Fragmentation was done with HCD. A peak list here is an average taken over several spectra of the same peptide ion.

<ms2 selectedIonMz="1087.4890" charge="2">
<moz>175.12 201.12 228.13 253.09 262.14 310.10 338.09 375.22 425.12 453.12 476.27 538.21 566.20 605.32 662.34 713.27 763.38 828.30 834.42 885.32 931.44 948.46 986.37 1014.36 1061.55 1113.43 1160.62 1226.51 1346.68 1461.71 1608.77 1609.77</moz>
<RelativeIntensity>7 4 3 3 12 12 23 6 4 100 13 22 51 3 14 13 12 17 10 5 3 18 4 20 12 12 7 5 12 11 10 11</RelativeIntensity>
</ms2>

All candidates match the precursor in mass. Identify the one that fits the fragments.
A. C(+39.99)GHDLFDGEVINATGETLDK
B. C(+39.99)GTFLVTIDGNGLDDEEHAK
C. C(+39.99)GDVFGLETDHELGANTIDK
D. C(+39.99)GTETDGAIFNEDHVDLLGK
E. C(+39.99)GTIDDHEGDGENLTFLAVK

Answer: A

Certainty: near certain
Peak identities: 262.14 y2, 375.22 y3, 476.27 y4, 605.32 y5, 662.34 y6, 763.38 y7, 834.42 y8, 948.46 y9, 1061.55 y10, 1160.62 y11, 1346.68 y13, 1461.71 y14, 1608.77 y15, 338.09 b3, 453.12 b4, 566.20 b5, 713.27 b6, 828.30 b7, 885.32 b8, 1014.36 b9, 1113.43 b10, 1226.51 b11, 931.44 y9-NH3, 310.10 a3, 425.12 a4, 538.21 a5, 986.37 a9, 228.13 int IN, 253.09 int HD, 1609.77 y15 M+1